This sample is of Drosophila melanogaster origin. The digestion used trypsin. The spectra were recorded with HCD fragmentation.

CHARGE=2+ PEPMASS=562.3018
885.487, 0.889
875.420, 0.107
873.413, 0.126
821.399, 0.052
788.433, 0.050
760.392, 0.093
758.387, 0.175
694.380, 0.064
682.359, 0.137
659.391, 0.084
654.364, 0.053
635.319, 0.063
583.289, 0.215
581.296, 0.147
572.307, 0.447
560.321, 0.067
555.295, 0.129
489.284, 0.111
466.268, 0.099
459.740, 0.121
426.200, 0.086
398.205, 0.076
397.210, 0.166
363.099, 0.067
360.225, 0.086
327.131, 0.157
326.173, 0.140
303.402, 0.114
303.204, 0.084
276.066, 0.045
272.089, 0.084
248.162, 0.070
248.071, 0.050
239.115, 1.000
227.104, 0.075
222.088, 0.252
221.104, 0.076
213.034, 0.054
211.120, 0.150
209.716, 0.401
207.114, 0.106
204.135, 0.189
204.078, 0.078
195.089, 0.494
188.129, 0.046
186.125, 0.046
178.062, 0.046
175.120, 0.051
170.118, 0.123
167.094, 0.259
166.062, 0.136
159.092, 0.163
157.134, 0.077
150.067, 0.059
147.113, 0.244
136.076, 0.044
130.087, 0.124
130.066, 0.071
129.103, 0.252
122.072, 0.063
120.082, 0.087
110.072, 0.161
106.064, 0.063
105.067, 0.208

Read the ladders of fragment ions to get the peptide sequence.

Given a precursor m/z of 562.3018 and a charge of 2+, the neutral mass equals 1122.589 Da.

y series, C-terminal end first, starting from the mass of water plus a proton (19.018):
y1 147.113: +128.095 = K
y2 204.135: +57.022 = G
y3 303.204: +99.069 = V
y4 489.284: +186.080 = W
y5 560.321: +71.037 = A
y6 659.391: +99.070 = V
y7 788.433: +129.042 = E
y8 885.487: +97.054 = P
The whole peptide (MH+) lies 238.11 above the last y ion, matching perhaps H + T (order unknown)

b ladder, read from the N-terminal end, beginning with a proton (1.007):
b2 239.115: +238.108 = perhaps H + T (order unknown)
b 635.319: +396.204 = an open gap
b 821.399: +186.080 = W
Difference between MH+ less water and the last b ion: 284.19 = perhaps K + R (order unknown)

So far the sequence reads [238.108 Da]PEVAWVGK, with masses in place of the unread parts.

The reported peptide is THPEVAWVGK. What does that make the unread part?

238.108: TH, 238.107 by calculation
Peptide mass: 1122.582 Da (calculated).

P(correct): 0.99
Annotated peaks: 110.072 is imm. H; 129.103 is y(1)-H2O+; 130.087 is y(1)-NH3+; 147.113 is y(1)+; 159.092 is imm. W; 186.125 is y(2)-H2O+; 204.135 is y(2)+; 211.120 is a(2)+; 221.104 is b(2)-H2O+; 239.115 is b(2)+; 303.204 is y(3)+; 326.173 is int(PEV); 397.210 is int(PEVA); 489.284 is y(4)+; 560.321 is y(5)+; 583.289 is int(PEVAW); 635.319 is b(6)+; 659.391 is y(6)+; 682.359 is int(PEVAWV); 788.433 is y(7)+; 821.399 is b(7)+; 885.487 is y(8)+